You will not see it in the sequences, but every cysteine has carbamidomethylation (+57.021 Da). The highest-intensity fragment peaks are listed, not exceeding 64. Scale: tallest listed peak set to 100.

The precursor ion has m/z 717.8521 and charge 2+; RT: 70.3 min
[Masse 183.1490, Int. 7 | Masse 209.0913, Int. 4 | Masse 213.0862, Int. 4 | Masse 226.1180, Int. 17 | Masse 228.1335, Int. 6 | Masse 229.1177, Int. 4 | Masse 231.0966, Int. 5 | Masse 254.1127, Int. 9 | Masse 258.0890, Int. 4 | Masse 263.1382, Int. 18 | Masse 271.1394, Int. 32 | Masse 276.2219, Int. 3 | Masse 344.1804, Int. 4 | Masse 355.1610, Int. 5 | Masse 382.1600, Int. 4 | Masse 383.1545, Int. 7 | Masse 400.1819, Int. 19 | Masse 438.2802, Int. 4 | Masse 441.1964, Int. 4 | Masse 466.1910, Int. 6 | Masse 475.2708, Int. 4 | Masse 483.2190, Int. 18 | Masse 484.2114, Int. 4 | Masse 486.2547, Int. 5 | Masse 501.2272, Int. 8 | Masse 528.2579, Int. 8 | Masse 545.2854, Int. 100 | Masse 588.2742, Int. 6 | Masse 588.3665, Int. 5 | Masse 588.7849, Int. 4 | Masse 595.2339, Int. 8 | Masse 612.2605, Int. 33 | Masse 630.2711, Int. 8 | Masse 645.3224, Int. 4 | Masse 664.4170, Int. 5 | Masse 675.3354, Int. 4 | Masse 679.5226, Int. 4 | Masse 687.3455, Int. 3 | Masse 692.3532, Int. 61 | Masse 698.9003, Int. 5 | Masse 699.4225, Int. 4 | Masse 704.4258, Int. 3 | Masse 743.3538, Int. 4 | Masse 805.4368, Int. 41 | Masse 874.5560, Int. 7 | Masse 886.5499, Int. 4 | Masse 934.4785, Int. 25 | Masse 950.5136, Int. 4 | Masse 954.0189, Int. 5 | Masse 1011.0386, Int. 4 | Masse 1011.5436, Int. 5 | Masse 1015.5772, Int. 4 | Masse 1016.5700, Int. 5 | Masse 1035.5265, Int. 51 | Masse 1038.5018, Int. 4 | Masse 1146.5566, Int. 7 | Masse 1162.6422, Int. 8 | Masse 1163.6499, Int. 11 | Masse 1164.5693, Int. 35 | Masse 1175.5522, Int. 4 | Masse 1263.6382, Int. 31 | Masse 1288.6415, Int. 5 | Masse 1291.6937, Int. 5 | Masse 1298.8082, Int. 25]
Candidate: [Carbamyl]-QVETELFPCLR, 99%
Elemental formula: C62H99N17O20S
Calculated mass: 1433.6973 Da
Explained intensity: 68%
Residues whose order the peaks leave open: P8-R11
Explained peaks:
213.0862 internal-ET-18
229.1177 internal-VE
231.0966 internal-ET
254.1127 b2-17
258.0890 internal-PC
271.1394 b2
344.1804 internal-TEL
383.1545 b3-17
400.1819 b3
483.2190 b4-18
501.2272 b4
528.2579 y4-17
545.2854 y4
612.2605 b5-18
630.2711 b5
692.3532 y5
743.3538 b6
805.4368 y6
934.4785 y7
1035.5265 y8
1146.5566 y9-18
1164.5693 y9
1263.6382 y10

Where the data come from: The sample was prepared from Homo sapiens. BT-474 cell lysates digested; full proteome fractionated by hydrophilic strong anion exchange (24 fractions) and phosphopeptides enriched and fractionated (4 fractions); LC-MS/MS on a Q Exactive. The digest was prepared with trypsin. The data were collected using HCD fragmentation.